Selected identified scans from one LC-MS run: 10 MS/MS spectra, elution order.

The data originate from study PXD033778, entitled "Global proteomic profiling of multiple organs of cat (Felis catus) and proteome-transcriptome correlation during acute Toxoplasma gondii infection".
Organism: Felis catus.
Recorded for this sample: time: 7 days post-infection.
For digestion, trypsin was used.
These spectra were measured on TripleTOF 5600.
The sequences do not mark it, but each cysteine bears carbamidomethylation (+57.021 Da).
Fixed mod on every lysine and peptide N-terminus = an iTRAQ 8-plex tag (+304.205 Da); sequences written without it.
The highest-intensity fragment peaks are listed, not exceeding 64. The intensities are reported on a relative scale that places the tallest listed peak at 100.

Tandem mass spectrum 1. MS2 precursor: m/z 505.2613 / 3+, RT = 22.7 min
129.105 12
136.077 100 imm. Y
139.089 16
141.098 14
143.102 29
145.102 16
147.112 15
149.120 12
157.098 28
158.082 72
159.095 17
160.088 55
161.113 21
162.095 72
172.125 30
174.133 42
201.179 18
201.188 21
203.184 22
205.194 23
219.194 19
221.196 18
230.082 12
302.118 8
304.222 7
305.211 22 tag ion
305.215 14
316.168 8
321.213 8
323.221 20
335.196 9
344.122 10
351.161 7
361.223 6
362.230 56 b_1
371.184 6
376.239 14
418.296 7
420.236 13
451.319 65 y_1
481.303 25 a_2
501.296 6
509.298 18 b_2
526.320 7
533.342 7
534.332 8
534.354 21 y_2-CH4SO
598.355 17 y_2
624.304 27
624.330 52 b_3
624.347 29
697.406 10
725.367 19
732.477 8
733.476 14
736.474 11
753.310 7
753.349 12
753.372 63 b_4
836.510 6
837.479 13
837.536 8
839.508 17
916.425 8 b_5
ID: GFDEYM[Oxidation]K, probability 0.99
Modified residues: oxidation on M6
Mass error: -8.1 ppm
Intensity explained: 33%

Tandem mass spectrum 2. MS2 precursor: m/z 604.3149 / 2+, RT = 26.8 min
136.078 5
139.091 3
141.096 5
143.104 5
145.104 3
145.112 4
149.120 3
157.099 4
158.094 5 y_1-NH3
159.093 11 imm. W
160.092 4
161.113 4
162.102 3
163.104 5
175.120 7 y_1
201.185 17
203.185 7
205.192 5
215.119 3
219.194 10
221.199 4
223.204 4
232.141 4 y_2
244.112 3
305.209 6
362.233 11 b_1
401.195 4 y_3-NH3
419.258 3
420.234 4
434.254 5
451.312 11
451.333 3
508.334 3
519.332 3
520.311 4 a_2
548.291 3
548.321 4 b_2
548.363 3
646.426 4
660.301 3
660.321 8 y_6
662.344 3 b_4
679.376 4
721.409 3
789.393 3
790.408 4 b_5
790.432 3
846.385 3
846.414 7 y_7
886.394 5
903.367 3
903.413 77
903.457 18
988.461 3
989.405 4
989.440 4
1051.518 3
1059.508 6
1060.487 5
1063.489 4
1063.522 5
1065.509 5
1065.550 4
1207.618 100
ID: GWGGQWGR, probability 0.90
Modified residues: only the fixed ones
Mass error: -4.0 ppm
Intensity explained: 15%

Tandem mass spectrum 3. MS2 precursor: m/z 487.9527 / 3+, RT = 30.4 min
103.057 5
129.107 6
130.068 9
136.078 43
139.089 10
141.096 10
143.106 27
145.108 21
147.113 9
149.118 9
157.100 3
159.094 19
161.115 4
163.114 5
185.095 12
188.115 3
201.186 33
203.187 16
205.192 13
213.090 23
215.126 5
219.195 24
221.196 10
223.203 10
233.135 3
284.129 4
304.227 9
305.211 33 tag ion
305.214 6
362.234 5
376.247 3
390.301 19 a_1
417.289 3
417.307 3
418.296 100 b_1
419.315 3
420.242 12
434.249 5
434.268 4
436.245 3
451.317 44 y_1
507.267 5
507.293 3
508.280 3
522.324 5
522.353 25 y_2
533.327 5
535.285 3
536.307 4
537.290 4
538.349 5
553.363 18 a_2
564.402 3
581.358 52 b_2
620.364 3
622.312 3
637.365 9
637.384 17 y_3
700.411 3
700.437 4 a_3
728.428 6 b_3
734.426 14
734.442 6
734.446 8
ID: IYFPDAK, probability 0.99
Modified residues: only the fixed ones
Mass error: -8.6 ppm
Intensity explained: 40%

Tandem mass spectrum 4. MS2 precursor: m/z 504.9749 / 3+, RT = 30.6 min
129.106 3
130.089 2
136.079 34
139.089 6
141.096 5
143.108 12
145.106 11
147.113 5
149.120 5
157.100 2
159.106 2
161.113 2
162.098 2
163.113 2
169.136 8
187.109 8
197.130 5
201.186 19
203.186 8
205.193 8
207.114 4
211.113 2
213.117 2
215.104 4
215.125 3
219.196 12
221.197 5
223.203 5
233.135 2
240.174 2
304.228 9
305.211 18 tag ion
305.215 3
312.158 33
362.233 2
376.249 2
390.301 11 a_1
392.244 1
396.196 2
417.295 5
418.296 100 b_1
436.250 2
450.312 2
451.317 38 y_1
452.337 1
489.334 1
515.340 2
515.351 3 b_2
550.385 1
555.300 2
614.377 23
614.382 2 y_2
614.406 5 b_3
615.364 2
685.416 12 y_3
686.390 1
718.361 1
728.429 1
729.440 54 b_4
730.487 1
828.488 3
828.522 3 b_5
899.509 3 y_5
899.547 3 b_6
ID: LPVDVAYK, probability 0.99
Modified residues: only the fixed ones
Mass error: -9.5 ppm
Intensity explained: 46%

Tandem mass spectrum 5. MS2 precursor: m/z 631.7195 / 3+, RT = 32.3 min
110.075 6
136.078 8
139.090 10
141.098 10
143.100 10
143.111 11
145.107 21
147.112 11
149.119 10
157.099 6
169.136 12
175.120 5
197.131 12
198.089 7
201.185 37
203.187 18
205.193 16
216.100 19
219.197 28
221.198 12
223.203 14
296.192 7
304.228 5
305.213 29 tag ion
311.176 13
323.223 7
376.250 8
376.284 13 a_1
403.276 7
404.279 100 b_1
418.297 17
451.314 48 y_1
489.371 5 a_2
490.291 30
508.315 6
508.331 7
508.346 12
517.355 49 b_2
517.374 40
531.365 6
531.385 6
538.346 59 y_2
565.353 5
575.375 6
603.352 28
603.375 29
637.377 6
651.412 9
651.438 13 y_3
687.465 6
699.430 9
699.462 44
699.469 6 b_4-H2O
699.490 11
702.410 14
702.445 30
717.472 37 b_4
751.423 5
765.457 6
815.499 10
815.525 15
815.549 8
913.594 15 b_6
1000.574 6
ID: VILSPVNTNLSK, probability 0.99
Modified residues: only the fixed ones
Mass error: -10.0 ppm
Intensity explained: 35%

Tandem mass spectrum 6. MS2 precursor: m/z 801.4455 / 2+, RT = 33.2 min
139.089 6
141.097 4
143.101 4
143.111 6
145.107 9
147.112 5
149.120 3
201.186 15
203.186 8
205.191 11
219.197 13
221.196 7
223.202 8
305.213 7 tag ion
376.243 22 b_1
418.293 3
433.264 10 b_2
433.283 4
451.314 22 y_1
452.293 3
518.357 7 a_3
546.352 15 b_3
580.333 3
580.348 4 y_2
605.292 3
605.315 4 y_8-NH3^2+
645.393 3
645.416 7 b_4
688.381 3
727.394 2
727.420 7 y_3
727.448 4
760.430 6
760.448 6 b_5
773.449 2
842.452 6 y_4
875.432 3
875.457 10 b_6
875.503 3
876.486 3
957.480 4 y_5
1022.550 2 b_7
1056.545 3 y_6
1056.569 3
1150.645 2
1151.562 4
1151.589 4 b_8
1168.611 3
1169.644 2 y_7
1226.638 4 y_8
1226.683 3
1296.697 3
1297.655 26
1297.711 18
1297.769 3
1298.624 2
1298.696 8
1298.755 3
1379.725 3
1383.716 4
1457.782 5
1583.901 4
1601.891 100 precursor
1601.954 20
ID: AGLVDDFEK, probability 0.99
Modified residues: only the fixed ones
Mass error: -9.8 ppm
Intensity explained: 49%

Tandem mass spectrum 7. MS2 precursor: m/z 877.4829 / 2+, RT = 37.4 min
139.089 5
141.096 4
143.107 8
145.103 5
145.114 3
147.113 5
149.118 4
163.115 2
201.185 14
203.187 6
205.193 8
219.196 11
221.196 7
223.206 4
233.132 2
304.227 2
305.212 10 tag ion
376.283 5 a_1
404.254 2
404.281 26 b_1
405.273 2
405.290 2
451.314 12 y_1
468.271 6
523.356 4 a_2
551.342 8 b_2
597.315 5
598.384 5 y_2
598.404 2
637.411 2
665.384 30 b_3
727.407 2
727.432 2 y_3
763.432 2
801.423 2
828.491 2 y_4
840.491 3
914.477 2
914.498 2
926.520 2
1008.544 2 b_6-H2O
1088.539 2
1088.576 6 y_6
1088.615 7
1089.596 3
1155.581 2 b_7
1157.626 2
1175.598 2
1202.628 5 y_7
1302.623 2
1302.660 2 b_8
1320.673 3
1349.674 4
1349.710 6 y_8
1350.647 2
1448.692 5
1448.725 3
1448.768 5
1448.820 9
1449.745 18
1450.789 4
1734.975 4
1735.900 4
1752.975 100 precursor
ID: VFNPYTEFK at M+1, probability 0.85
Modified residues: only the fixed ones
Intensity explained: 53%

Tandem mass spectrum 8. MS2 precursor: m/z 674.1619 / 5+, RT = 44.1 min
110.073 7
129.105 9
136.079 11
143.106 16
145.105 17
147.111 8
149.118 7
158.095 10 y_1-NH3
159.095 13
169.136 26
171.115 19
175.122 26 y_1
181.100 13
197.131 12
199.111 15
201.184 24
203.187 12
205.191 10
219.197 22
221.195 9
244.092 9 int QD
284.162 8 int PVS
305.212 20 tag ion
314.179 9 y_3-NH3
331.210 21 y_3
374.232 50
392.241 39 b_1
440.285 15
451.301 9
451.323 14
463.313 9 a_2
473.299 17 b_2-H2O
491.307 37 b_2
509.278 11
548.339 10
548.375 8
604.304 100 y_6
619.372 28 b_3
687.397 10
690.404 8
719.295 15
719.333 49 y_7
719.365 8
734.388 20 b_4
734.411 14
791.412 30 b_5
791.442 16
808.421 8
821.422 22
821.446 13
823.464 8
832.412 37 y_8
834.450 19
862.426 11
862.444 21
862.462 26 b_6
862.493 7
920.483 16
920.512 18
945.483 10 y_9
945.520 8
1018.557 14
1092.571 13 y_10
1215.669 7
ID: SVQDGAPTPVSGEKDVVFLIDGSEGVR, probability 0.99
Modified residues: only the fixed ones
Mass error: -5.8 ppm
Intensity explained: 46%

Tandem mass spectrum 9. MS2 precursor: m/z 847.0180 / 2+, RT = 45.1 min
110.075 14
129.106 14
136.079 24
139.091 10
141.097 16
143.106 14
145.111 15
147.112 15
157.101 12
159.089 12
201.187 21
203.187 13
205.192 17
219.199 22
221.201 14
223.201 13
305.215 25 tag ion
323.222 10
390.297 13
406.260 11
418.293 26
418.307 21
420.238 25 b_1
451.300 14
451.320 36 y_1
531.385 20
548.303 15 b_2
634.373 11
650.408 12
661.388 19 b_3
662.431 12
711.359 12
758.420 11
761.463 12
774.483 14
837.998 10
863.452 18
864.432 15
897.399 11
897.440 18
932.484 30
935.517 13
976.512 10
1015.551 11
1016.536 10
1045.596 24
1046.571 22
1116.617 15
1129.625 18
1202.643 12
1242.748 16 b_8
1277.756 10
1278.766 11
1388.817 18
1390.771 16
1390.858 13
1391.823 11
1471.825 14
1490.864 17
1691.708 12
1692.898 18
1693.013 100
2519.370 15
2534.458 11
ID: DQLIQNLLK, probability 0.90
Modified residues: only the fixed ones
Mass error: -10.7 ppm
Intensity explained: 13%

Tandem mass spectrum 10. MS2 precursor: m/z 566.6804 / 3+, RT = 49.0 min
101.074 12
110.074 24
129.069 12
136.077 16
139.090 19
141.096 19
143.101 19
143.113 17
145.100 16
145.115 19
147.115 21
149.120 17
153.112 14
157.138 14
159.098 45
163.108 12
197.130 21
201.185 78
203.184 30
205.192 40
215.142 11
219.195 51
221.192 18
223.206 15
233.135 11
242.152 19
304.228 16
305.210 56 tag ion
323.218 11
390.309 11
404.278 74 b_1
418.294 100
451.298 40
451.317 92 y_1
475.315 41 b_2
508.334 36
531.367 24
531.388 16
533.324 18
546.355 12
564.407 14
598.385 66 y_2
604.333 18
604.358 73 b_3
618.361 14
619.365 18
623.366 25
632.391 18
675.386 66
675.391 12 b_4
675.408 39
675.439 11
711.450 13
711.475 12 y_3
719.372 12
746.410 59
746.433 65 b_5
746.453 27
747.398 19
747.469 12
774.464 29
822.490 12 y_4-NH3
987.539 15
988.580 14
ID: VAEAALQIFK, probability 0.99
Modified residues: only the fixed ones
Mass error: -8.4 ppm
Intensity explained: 28%